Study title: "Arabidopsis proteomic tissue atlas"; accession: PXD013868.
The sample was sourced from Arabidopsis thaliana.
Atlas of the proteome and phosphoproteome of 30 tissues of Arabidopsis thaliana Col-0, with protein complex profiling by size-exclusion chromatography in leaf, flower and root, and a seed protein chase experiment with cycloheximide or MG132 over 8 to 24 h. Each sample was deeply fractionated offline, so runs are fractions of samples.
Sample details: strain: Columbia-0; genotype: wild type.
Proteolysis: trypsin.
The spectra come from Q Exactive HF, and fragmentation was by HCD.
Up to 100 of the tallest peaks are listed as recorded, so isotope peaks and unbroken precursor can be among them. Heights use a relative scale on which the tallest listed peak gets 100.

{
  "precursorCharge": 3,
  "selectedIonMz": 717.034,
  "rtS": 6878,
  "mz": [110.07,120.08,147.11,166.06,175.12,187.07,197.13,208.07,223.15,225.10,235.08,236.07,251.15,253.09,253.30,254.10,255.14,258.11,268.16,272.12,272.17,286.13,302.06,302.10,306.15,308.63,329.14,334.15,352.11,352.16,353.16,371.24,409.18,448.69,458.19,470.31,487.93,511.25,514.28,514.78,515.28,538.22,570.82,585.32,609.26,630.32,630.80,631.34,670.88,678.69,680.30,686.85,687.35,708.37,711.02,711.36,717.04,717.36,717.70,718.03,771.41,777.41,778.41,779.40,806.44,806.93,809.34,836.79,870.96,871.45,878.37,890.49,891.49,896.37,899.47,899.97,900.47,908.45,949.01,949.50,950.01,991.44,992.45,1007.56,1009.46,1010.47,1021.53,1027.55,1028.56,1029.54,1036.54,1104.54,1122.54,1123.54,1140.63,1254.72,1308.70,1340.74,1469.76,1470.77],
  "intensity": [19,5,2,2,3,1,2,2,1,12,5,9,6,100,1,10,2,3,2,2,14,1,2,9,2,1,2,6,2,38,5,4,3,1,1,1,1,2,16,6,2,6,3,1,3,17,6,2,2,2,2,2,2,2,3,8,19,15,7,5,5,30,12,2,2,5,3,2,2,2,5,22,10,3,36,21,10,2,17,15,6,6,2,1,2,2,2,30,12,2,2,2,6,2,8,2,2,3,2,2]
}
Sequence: DHVGEAAESLIHLFC(+57.02)VVPR, 0.99
Modifications: carbamidomethylation on C15
Calculated monoisotopic mass: 2148.0786 Da
Bonds covered: 17 of 18
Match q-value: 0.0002
Precursor neutral mass: 2148.080 Da
Peak labels:
- 175.12: y_1
- 272.17: y_2
- 371.24: y_3
- 470.31: y_4
- 777.41: y_6
- 890.49: y_7
- 1027.55: y_8
- 514.28: y_8 2+
- 1140.63: y_9
- 570.82: y_9 2+
- 1340.74: y_11
- 670.88: y_11 2+
- 806.44: y_14 2+
- 870.96: y_15 2+
- 899.47: y_16 2+
- 949.01: y_17 2+
- 678.69: y_18 3+
- 253.09: b_2
- 352.16: b_3
- 409.18: b_4
- 538.22: b_5
- 609.26: b_6
- 680.30: b_7
- 809.34: b_8
- 896.37: b_9
- 448.69: b_9 2+
- 1009.46: b_10
- 1122.54: b_11
- 686.85: b_13 2+
- 255.14: y_2-NH3
- 235.08: b_2-H2O
- 334.15: b_3-H2O
- 878.37: b_9-H2O
- 991.44: b_10-H2O
- 1104.54: b_11-H2O
- 225.10: a_2
- 711.02: parent-H2O 3+
- 711.36: parent-NH3 3+
- 717.04: parent 3+
- 187.07: internal-GE
- 197.13: internal-VP
- 223.15: internal-IH-CO
- 251.15: internal-IH
- 258.11: internal-GEA
- 110.07: imm(H)
- 120.08: imm(F)
- 254.10: b_2 iso1
- 353.16: b_3 iso1
- 514.78: y_8 2+ iso1
- 515.28: y_8 2+ iso2
- 687.35: b_13 2+ iso1
- 778.41: y_6 iso1
- 871.45: y_15 2+ iso1
- 891.49: y_7 iso1
- 899.97: y_16 2+ iso1
- 900.47: y_16 2+ iso2
- 949.50: y_17 2+ iso1
- 950.01: y_17 2+ iso2
- 992.45: b_10-H2O iso1
- 1010.47: b_10 iso1
- 1123.54: b_11 iso1